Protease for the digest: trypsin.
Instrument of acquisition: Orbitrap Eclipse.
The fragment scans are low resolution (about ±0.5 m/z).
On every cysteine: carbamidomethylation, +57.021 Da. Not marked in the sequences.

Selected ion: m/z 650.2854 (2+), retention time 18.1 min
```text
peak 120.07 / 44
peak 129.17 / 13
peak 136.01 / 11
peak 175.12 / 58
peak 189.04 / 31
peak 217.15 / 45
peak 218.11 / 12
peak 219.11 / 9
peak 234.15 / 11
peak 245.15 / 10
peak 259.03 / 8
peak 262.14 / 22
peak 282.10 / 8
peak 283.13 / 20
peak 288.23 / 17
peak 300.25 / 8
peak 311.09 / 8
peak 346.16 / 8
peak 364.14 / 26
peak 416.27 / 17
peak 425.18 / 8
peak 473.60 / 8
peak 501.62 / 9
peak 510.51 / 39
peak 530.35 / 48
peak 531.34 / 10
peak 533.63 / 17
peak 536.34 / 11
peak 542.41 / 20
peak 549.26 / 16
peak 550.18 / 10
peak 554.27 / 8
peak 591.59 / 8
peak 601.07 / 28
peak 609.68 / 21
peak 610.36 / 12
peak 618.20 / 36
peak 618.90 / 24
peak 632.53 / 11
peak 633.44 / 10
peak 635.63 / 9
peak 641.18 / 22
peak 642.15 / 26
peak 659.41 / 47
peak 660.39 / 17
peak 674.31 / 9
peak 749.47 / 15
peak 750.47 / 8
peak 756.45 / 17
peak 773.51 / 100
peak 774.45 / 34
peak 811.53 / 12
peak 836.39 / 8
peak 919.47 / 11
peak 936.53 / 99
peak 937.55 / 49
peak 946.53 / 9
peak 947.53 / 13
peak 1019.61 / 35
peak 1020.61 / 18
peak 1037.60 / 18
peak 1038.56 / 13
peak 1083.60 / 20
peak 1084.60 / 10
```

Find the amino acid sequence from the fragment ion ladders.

Precursor record: m/z 650.2854 | charge 2+ | neutral mass 1298.556 Da.

Take water plus a proton (19.018) as the start and read the y series from the C-terminus:
y1 175.12: +156.10 = R
y2 288.23: +113.11 = L/I
y3 416.27: +128.04 = K/Q
y4 530.35: +114.08 = N
y5 659.41: +129.06 = E
y6 773.51: +114.10 = N
y7 936.53: +163.02 = Y
y8 1083.60: +147.07 = maybe F, or M(+15.99)
MH+ minus the last y ion: 215.96 = possibly D + T, or E + S (order not shown)

b ladder from the N-terminus, baseline proton = 1.007:
b2 217.15: +216.14 = possibly D + T, or E + S (order not shown)
b3 364.14: +146.99 = maybe F, or M(+15.99)

So far the sequence reads <gap 216.14><gap 146.99>YNEN(K/Q)LR, with masses in place of the unread parts. I and L are not distinguished.

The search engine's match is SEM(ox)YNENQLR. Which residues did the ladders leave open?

216.14: SE, 216.075 by calculation
146.99: M(ox), 147.035 by calculation
Total: 1298.556 Da calculated, 1298.556 Da from the precursor.

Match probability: 99%
Ion assignments: 773.51 is y6, 936.53 is y7, 175.12 is y1, 937.55 is y7 M+1, 530.35 is y4, 659.41 is y5, 217.15 is b2, 774.45 is y6 M+1, 189.04 is a2, 364.14 is b3, 542.41 is y8++, 1083.60 is y8, 756.45 is y6-NH3, 660.39 is y5 M+1, 288.23 is y2, 416.27 is y3, 919.47 is y7-NH3, 136.01 is Imm-Y, 531.34 is y4 M+1, 1084.60 is y8 M+1, 346.16 is b3-H2O